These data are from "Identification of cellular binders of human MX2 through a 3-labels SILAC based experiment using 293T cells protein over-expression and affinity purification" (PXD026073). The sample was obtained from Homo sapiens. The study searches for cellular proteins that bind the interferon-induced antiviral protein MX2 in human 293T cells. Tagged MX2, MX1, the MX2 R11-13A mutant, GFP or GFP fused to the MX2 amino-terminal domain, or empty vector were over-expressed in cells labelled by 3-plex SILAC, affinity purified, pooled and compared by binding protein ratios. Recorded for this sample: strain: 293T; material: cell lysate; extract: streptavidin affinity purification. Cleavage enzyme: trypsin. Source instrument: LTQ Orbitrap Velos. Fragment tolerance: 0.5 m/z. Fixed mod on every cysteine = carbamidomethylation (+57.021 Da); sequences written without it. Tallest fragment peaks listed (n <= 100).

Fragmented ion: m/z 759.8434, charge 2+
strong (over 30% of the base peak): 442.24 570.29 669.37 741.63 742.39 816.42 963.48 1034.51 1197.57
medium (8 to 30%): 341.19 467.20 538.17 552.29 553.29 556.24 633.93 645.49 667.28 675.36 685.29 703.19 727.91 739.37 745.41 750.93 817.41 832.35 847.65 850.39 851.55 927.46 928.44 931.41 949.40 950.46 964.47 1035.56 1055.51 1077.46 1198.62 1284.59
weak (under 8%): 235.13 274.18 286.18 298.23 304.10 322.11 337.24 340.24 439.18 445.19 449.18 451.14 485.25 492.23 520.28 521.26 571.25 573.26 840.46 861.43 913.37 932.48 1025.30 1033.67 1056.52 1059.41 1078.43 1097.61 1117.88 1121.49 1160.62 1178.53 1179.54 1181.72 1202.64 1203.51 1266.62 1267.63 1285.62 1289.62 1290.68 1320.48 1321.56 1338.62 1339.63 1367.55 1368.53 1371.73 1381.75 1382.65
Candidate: M[+15.9949]SSYAFFVQTCR[+6.0201], probability 99%
Molecular formula: C60[13C]6H97N17O20S2
Calculated monoisotopic mass: 1517.6739 Da
Cleavages seen: 10 of 11
Residues the ladder does not order: M1-S2
What each peak is: y7+ at 963.48, y6+ at 816.42, y4+ at 570.29, y5+ at 669.37, y8+ at 1034.51, y3+ at 442.24, y9+ at 1197.57, b8+ at 949.40, parent-H2O++ at 750.93, b6+ at 703.19, b6-H2O+ at 685.29, b8-H2O+ at 931.41, b7+ at 850.39, y7+ isotope at 964.47, b5+ at 556.24, y6+ isotope at 817.41, b9+ at 1077.46, y10+ at 1284.59, b7-H2O+ at 832.35, y8+ isotope at 1035.56, b5-H2O+ at 538.17, b7+ isotope at 851.55, b4-H2O+ at 467.20, y10-H2O++ at 633.93, y4-NH3+ at 553.29, y2+ at 341.19, b8+ isotope at 950.46, y9+ isotope at 1198.62, y4-H2O+ at 552.29, y4+ isotope at 571.25, b8-H2O+ isotope at 932.48, b9-H2O+ at 1059.41, b3-H2O+ at 304.10, b2+ at 235.13, b10+ at 1178.53, b4+ at 485.25, y10+ isotope at 1285.62, b9+ isotope at 1078.43, b3+ at 322.11, b10-H2O+ at 1160.62, b11+ at 1338.62, y10-H2O+ at 1266.62, b11-H2O+ at 1320.48, b11+ isotope at 1339.63